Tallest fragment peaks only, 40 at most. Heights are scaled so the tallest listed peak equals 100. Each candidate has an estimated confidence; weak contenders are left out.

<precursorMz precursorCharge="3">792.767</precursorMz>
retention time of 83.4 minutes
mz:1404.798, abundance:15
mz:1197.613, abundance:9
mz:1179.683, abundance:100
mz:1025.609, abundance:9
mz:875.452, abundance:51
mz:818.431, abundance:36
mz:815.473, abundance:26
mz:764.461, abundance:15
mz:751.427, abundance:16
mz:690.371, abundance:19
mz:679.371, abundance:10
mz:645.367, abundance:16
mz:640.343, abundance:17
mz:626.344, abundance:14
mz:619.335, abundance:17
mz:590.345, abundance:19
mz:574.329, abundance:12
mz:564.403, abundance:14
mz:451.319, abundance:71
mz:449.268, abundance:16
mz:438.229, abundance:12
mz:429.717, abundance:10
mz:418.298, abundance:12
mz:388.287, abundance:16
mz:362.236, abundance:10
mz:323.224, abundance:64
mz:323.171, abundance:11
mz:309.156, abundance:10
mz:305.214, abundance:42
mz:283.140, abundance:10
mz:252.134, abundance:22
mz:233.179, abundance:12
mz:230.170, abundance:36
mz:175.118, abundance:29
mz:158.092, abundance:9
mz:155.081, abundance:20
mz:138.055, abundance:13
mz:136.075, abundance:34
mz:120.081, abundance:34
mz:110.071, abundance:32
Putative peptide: (tmtpro)-GSP(ox)GAQGPPGAPGPLGIAGITGAR (0.75)
Precursor neutral mass: 2375.279 Da
Annotated peaks:
- y13, 1179.683
- b7, 875.452
- intact tag, 305.214
- b6, 818.431
- y1, 175.118
- y9, 815.473
- int(GPP), 252.134
- int(GP), 155.081
- b5, 690.371
- y13(2+), 590.345
- b4, 619.335
- b2, 449.268
- y17(2+), 751.427
- y7, 645.367
- y16, 1404.798
- y6, 574.329
- int(PPGA), 323.171
- int(QGP), 283.140
- b1, 362.236
- int(GPPG), 309.156
- b11, 1197.613
- y1-NH3, 158.092
- y11, 1025.609

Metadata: Biological source: Homo sapiens. Digest: trypsin. Peptides were fragmented with HCD and the spectra were recorded on Orbitrap Exploris 480.